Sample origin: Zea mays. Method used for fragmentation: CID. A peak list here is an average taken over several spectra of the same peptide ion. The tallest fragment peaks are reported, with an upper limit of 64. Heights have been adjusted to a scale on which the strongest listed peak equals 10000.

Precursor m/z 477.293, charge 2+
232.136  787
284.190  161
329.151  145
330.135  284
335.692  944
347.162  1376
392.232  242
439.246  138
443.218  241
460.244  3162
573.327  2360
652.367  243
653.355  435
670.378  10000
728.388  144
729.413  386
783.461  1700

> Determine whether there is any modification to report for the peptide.
Modified: yes (deamidation on N7).

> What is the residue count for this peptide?
Length: 9 residues.

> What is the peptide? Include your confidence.
AVLPIIN[Deamidated]GR
Match confidence: confident, 99%

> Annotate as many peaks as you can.
y2 (232.136), y3 (347.162), y4 (460.244), y5 (573.327), y6 (670.378), y6^2+ (335.692), y7 (783.461), y7^2+ (392.232), b3 (284.190), y3-H2O (329.151), y3-NH3 (330.135), y4-NH3 (443.218), y6-NH3 (653.355), internal PIIN[Deamidated] (439.246)